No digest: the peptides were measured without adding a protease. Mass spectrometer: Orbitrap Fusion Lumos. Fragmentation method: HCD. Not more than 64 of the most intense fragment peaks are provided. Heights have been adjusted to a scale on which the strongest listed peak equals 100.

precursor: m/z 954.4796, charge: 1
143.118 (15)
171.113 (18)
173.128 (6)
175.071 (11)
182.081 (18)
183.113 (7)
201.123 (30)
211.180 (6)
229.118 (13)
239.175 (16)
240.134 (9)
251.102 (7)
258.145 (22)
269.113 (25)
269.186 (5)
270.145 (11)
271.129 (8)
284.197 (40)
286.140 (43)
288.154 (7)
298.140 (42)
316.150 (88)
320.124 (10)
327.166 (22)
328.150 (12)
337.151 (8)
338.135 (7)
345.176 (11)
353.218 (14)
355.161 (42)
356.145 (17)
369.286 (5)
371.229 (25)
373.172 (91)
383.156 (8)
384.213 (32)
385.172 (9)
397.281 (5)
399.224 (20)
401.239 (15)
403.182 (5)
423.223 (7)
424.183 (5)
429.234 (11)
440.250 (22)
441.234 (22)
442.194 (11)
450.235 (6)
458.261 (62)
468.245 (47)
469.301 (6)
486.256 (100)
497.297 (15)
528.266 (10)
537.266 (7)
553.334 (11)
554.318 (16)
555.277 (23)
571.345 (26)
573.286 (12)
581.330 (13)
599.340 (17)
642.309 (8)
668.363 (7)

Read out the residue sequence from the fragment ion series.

Neutral mass 953.472 Da (precursor m/z 954.4796, 1+).

Start at 19.018 (water plus a proton) and follow the y series from the C-terminus:
y1 182.081: +163.063 = Y
y2 269.113: +87.032 = S
y3 356.145: +87.032 = S
From: last y ion; to: whole peptide (MH+); difference: 598.33 = an unread stretch

The b series is read from the N-terminus and starts from a proton (1.007):
b2 201.123: +200.116 = a gap, perhaps L/I + S, or T + V
b3 316.150: +115.027 = D
b4 429.234: +113.084 = L/I
b5 486.256: +57.022 = G
b6 599.340: +113.084 = L/I
Beyond the last b ion, up to the whole peptide (MH+, less water): 337.13 = an unread stretch

So far the sequence reads [gap 200.116]DLGLSSY, with masses in place of the unread parts. Any L could be I.

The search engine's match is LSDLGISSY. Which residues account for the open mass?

200.116 Da is LS, whose residues add up to 200.116.
Total: 953.471 Da calculated, 953.472 Da from the precursor.

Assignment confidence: 98%
Peak labels:
m/z 173.128: a2
m/z 182.081: y1
m/z 201.123: b2
m/z 240.134: internal GIS-H2O
m/z 251.102: y2-H2O
m/z 258.145: internal GIS
m/z 269.113: y2
m/z 284.197: internal LGI
m/z 286.140: internal DLG
m/z 288.154: a3
m/z 316.150: b3
m/z 338.135: y3-H2O
m/z 345.176: internal GISS
m/z 356.145: y3
m/z 371.229: internal LGIS
m/z 373.172: internal SDLG
m/z 399.224: internal DLGI
m/z 401.239: a4
m/z 429.234: b4
m/z 458.261: a5
m/z 468.245: b5-H2O
m/z 486.256: b5
m/z 571.345: a6
m/z 581.330: b6-H2O
m/z 599.340: b6
m/z 668.363: b7-H2O